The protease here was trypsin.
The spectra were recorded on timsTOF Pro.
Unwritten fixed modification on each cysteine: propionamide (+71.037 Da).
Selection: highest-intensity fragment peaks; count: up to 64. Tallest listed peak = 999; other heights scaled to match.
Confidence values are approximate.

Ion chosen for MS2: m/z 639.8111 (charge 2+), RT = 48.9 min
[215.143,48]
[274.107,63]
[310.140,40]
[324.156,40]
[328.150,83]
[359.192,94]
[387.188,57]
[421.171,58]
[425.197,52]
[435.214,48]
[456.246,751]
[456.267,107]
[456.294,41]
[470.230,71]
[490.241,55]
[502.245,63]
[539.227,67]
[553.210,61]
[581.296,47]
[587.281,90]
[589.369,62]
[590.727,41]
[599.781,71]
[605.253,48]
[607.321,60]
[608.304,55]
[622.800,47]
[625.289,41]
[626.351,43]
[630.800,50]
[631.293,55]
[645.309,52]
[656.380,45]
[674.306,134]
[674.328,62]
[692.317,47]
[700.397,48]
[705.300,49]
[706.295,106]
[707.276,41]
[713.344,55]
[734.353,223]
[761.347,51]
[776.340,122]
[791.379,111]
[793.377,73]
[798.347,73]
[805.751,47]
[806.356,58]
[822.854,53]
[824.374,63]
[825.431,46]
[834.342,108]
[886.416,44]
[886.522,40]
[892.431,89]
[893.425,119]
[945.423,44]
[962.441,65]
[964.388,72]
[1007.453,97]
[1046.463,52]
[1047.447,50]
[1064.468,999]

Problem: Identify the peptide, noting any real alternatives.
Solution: TLGDTGFMPPDK [confident, 99%]

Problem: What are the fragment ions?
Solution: 215.14: b2 | 310.14: internal-PPD | 359.19: y3 | 387.19: b4 | 421.17: internal-DTGF | 456.25: y4 | 470.23: b5-H2O | 587.28: y5 | 630.80: precursor-H2O^2+ | 631.29: precursor-NH3^2+ | 674.31: b7-H2O | 692.32: b7 | 734.35: y6 | 791.38: y7 | 892.43: y8 | 1007.45: y9 | 1046.46: y10-H2O | 1047.45: y10-NH3 | 1064.47: y10

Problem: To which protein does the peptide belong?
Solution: Serine/threonine-protein phosphatase PGAM5, mitochondrial (PGAM5, Q96HS1), residues 274 to 285.

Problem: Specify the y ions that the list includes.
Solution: y3, y4, y5, y6, y7, y8, y9 and y10.